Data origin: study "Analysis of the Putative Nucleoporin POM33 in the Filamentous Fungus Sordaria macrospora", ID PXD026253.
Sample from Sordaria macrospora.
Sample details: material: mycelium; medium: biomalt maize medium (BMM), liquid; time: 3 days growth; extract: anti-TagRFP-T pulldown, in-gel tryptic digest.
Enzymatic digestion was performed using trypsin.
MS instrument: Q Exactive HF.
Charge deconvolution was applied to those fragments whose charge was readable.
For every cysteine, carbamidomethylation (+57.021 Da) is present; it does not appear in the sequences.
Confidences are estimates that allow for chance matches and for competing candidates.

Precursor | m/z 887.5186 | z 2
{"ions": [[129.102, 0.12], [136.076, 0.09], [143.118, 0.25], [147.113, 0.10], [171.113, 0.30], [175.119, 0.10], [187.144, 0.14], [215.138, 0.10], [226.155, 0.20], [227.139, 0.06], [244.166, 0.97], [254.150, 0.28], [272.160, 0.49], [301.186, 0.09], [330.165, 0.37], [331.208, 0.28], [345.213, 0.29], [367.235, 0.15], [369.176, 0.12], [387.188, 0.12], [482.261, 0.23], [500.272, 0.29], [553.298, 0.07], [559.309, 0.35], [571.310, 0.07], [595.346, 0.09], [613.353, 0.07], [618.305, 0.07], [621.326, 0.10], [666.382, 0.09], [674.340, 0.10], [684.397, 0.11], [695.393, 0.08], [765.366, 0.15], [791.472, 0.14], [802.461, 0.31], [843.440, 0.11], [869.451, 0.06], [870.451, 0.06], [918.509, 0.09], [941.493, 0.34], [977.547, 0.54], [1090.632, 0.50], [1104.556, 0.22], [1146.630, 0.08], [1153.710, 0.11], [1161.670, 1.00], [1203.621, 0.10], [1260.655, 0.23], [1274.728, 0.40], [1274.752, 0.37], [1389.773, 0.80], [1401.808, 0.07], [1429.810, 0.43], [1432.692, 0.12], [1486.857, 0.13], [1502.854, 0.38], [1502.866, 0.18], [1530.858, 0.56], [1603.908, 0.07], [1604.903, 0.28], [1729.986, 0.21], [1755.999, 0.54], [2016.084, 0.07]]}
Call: TPLLKMLWRFFPPK (medium) or TPLLKMLWRFPFPK (very low)
Peaks accounted for for the leading candidate:
  244.166 y2
  1530.858 b12
  977.547 y7
  1090.632 y8
  559.309 internal KMLW
  171.113 a2
  226.155 y2-H2O
  791.472 y6
  129.102 y1-H2O
  147.113 y1
  227.139 y2-NH3